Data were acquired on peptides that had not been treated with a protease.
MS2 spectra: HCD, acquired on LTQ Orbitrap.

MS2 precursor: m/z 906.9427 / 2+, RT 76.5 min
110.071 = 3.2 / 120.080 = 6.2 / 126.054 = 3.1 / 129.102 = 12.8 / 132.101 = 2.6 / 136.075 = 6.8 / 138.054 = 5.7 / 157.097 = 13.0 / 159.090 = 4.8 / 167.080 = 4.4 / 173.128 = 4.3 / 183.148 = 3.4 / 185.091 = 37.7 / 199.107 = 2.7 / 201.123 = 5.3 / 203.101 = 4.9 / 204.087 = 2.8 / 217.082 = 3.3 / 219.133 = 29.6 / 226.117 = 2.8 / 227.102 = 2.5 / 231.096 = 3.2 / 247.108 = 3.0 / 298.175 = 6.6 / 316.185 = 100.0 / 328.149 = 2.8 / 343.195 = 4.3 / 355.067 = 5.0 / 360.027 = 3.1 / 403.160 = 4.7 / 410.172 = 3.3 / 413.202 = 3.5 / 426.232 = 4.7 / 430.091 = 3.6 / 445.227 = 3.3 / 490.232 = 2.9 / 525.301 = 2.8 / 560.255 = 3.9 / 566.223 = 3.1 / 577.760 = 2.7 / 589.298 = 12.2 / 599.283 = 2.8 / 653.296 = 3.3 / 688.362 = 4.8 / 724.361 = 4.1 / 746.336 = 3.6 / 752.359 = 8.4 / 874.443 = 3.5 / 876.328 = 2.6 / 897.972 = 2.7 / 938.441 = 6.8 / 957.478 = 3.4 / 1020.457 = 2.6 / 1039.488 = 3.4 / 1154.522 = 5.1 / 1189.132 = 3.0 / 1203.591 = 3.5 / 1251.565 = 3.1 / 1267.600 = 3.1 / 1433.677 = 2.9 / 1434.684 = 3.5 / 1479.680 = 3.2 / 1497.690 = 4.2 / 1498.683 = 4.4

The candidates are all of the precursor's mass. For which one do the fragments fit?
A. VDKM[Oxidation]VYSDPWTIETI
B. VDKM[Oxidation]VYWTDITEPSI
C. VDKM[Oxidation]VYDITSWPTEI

VDKM[Oxidation]VYWTDITEPSI, choice B. Number of matched b and y ions: 5 for A, 14 for B and 5 for C.

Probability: 0.99
Explained peaks:
ion	m/z
y1	132.10
Y immonium	136.08
PS-CO internal	157.10
W immonium	159.09
PS-H2O internal	167.08
PS internal	185.09
EP-CO internal	199.11
y2-H2O	201.12
TE-CO internal	203.10
TD internal	217.08
y2	219.13
EP internal	227.10
TE internal	231.10
M[Oxidation]V internal	247.11
y3-H2O	298.18
y3	316.19
TEP internal	328.15
b3	343.20
WTD internal	403.16
M[Oxidation]VY internal	410.17
b4-CH4SO	426.23
y4	445.23
b4	490.23
b5-CH4SO	525.30
YWTD internal	566.22
b9²⁺	577.76
b5	589.30
b6-CH4SO	688.36
a6	724.36
b6	752.36
b7-CH4SO	874.44
b7	938.44
b8	1039.49
b9	1154.52
b10-CH4SO	1203.59
b10	1267.60
b12-H2O	1479.68
b12	1497.69
b12 13C	1498.68